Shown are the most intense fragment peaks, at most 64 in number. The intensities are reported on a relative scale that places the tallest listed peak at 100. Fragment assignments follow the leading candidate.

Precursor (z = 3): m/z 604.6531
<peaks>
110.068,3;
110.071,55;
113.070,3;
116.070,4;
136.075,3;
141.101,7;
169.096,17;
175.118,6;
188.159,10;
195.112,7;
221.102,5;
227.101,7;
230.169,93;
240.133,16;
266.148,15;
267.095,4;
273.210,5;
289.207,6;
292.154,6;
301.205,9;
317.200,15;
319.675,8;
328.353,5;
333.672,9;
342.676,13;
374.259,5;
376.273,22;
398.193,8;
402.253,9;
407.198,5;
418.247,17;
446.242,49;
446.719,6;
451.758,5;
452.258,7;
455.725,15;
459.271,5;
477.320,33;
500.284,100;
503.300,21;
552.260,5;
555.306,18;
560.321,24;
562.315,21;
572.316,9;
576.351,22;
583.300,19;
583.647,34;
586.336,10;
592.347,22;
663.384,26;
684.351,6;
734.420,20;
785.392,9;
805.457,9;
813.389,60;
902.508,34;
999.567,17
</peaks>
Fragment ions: H immonium = 110.071, internal PA-CO = 141.101, internal PA = 169.096, internal PP = 195.112, internal EP = 227.101, intact tag = 230.169, internal PAA = 240.133, internal PPA = 266.148, a1 = 289.207, b3^2+ = 292.154, b1 = 317.200, b4-H2O^2+ = 333.672, b4^2+ = 342.676, y1 = 376.273, b5-H2O^2+ = 398.193, b5^2+ = 407.198, a2 = 418.247, b2 = 446.242, b6-H2O^2+ = 446.719, y7^2+ = 451.758, b6^2+ = 455.725, y2 = 477.320, y8^2+ = 500.284, a3 = 555.306, b3 = 583.300, y3 = 592.347, y4 = 663.384, b4 = 684.351, y5 = 734.420, a5 = 785.392, y6 = 805.457, b5 = 813.389, y7 = 902.508, y8 = 999.567
Assignment: [+229.1629]-SEHTEPPAAADTK[+229.1629] [99%]
Modifications: a TMT 6/10/11-plex tag on the N-terminus and a TMT 6/10/11-plex tag on K13
Molecular formula: C72[13C]8H128N18[15N]2O27
Intensity explained: 77%
Backbone bonds with an ion: 12 of 12
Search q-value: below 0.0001
Source protein: Na(+)/H(+) exchange regulatory cofactor NHE-RF1 (Nherf1, Q9JJ19)
Protein positions: 117-129
Species: Rattus norvegicus
Neutral mass: 1810.937 Da

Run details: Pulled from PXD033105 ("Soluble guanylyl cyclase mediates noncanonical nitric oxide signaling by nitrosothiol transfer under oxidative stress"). Species listed for the study: Mus musculus and Rattus norvegicus. Digestion was done with trypsin. Data were collected on Q Exactive HF.